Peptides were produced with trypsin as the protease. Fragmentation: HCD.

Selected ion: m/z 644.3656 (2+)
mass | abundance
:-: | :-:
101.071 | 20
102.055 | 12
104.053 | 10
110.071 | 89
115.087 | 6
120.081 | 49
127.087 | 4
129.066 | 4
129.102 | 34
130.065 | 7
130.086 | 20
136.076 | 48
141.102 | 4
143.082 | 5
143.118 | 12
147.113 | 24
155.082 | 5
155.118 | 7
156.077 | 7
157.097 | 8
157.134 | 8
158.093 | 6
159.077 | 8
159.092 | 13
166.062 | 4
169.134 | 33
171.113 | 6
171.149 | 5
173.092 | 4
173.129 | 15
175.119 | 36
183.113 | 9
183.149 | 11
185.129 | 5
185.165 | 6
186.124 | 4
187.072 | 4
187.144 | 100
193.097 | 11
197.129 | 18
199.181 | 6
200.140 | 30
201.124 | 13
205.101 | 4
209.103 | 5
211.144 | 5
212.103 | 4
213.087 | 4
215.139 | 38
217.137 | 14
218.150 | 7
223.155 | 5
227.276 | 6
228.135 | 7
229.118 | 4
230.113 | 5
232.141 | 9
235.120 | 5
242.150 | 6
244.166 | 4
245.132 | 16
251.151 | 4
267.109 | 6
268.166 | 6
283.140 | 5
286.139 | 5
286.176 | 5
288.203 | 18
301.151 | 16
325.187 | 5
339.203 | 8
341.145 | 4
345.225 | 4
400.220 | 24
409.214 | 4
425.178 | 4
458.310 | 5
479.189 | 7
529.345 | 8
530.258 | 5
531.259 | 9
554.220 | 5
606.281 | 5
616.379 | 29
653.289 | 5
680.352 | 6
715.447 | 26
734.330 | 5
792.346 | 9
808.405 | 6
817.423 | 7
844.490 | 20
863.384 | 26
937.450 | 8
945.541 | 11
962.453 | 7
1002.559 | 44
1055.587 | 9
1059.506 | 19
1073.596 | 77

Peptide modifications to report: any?
No, nothing to report.

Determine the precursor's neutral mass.
Taking the proton mass 1.00728 off the m/z and then multiplying by 2 gives 1286.717 Da.

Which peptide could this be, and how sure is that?
- TLAGTEVSALLGR	0.99

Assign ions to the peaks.
| m/z | ion |
|---|---|
| 102.055 | imm(E) |
| 158.093 | y_1-NH3 |
| 175.119 | y_1 |
| 187.144 | a_2 |
| 197.129 | b_2-H2O |
| 212.103 | internal AGT-H2O |
| 215.139 | b_2 |
| 230.113 | internal AGT |
| 232.141 | y_2 |
| 242.150 | internal LAG |
| 268.166 | b_3-H2O |
| 286.176 | b_3 |
| 325.187 | b_4-H2O |
| 345.225 | y_3 |
| 458.310 | y_4 |
| 529.345 | y_5 |
| 616.379 | y_6 |
| 715.447 | y_7 |
| 844.490 | y_8 |
| 945.541 | y_9 |
| 1002.559 | y_10 |
| 1055.587 | y_11-H2O |
| 1073.596 | y_11 |